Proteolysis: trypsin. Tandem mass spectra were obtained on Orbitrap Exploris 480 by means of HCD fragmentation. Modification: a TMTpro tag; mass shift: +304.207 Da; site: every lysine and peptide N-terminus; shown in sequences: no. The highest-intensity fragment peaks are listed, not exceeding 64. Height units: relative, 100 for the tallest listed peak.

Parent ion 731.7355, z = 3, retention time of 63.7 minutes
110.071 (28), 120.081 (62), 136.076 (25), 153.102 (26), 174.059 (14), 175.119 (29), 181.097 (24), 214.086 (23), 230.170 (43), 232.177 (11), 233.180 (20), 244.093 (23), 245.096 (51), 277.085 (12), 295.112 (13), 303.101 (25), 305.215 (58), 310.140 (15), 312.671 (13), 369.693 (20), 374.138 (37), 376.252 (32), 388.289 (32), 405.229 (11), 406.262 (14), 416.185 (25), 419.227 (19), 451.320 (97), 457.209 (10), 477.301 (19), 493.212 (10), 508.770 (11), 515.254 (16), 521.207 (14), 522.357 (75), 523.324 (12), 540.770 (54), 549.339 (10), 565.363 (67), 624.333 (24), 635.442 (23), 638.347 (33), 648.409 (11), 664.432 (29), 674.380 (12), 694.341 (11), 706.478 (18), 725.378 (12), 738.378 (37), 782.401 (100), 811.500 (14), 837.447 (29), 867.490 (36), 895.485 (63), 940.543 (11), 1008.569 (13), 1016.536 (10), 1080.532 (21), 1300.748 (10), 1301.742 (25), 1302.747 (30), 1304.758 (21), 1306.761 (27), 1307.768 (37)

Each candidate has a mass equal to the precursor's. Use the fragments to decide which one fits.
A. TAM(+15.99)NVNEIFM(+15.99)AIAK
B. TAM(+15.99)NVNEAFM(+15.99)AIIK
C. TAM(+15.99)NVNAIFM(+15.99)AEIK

Best fit: A

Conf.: firm
Ions assigned: 120.081 (Imm-F); 305.215 (intact tag); 406.262 (b1); 451.320 (y1); 477.301 (b2); 522.357 (y2); 624.333 (b3); 635.442 (y3); 674.380 (b4-CH4SO); 706.478 (y4); 738.378 (b4); 837.447 (b5); 1016.536 (b7-CH4SO); 1080.532 (b7)